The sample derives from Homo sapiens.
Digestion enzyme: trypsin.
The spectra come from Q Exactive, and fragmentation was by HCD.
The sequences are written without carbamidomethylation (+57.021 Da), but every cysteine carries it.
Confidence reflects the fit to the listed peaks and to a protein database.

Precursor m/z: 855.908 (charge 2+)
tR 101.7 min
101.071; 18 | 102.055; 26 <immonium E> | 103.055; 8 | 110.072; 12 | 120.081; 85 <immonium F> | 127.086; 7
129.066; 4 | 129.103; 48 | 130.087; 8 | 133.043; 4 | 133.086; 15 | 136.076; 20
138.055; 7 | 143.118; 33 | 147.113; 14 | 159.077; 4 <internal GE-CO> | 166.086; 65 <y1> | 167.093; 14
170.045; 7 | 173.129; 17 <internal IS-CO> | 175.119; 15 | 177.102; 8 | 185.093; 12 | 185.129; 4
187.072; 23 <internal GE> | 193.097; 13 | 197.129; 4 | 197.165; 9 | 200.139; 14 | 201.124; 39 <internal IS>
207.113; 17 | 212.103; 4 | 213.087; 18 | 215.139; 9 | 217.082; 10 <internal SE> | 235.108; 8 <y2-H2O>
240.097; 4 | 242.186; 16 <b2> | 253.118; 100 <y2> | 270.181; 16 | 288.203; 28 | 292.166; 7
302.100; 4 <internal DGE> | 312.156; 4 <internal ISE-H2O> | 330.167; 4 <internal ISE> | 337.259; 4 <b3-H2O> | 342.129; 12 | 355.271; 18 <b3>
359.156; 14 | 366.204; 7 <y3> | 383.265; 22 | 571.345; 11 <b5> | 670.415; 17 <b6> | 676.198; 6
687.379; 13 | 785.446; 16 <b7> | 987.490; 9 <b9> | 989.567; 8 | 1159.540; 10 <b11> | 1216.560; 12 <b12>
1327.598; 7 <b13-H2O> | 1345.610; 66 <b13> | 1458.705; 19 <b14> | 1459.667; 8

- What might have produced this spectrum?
  KLISEVDSDGDGEISF
Est. probability: 99%

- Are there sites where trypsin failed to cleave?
  1, C-terminal to K1.